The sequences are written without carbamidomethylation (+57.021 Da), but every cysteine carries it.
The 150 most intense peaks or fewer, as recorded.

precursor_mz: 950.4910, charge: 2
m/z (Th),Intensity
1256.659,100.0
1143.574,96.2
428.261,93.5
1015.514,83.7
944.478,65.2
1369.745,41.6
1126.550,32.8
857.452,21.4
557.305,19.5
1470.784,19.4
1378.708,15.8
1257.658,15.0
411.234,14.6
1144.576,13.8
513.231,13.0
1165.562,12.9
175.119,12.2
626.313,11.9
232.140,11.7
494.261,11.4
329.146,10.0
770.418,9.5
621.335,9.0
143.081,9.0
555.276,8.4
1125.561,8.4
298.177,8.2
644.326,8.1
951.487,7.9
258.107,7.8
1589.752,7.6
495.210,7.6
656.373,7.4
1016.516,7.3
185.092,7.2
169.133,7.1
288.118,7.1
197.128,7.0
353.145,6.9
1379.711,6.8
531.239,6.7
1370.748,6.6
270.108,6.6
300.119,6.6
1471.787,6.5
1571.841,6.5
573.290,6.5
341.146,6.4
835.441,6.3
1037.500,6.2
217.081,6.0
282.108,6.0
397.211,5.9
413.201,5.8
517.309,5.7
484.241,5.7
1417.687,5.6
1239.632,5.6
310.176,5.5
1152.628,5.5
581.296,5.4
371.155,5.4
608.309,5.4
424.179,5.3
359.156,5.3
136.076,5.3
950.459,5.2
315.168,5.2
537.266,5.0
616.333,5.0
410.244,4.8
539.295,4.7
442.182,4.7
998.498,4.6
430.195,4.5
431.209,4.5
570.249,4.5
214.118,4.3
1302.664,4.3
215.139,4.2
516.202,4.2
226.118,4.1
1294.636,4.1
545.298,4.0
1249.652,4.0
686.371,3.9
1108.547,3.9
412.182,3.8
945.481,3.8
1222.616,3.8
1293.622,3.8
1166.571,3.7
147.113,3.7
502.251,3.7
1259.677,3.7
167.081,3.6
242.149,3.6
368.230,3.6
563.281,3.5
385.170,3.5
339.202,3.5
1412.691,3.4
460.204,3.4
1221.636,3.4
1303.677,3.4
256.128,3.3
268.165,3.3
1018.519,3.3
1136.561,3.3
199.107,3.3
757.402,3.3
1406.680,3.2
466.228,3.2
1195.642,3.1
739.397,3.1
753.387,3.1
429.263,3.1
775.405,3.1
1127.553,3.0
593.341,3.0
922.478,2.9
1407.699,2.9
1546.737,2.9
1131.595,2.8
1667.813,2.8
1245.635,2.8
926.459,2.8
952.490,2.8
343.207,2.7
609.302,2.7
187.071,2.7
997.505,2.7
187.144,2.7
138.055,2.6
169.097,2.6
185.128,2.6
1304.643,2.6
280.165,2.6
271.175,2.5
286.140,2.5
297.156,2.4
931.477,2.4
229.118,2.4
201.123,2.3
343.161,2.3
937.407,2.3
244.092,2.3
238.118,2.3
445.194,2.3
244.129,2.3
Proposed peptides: {"AAADTTLLQASSNVEPVGR": "99%"}
Monoisotopic mass: 1898.9698 Da | Mass error: -1.2 ppm | Intensity explained: 68% | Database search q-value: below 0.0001 | Neutral mass: 1898.967 Da
Peak identities: 143.081 = b2, 169.133 = PV-CO internal, 175.119 = y1, 187.071 = AD internal, 187.144 = TL-CO internal, 197.128 = PV internal, 201.123 = VE-CO internal, 214.118 = b3, 215.139 = TL internal, 217.081 = DT internal, 229.118 = VE internal, 232.140 = y2, 242.149 = LQ internal, 258.107 = AAD internal, 270.108 = ADT-H2O internal, 288.118 = ADT internal, 329.146 = b4, 343.161 = NVE internal, 359.156 = AADT internal, 411.234 = y4-NH3, 412.182 = b5-H2O, 428.261 = y4, 429.263 = y4 iso1, 430.195 = b5, 513.231 = b6-H2O, 531.239 = b6, 539.295 = y5-H2O, 557.305 = y5, 563.281 = y11-H2O^2, 616.333 = a7, 626.313 = b7-H2O, 644.326 = b7, 656.373 = y6, 739.397 = b8-H2O, 753.387 = y7-NH3, 757.402 = b8, 770.418 = y7, 857.452 = y8, 926.459 = y9-H2O, 944.478 = y9, 945.481 = y9 iso1, 997.505 = y10-H2O, 998.498 = y10-NH3, 1015.514 = y10, 1016.516 = y10 iso1, 1125.561 = y11-H2O, 1126.550 = y11-NH3, 1127.553 = y11-NH3 iso1, 1143.574 = y11, 1144.576 = y11 iso1, 1239.632 = y12-NH3, 1256.659 = y12, 1257.658 = y12 iso1, 1369.745 = y13, 1370.748 = y13 iso1, 1470.784 = y14, 1471.787 = y14 iso1, 1571.841 = y15

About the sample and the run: The specimen is from Schistosoma mansoni. Recorded for this sample: material: male posterior third (back end); time: adult, 45 days after mouse infection; sex: male. Digestion: trypsin.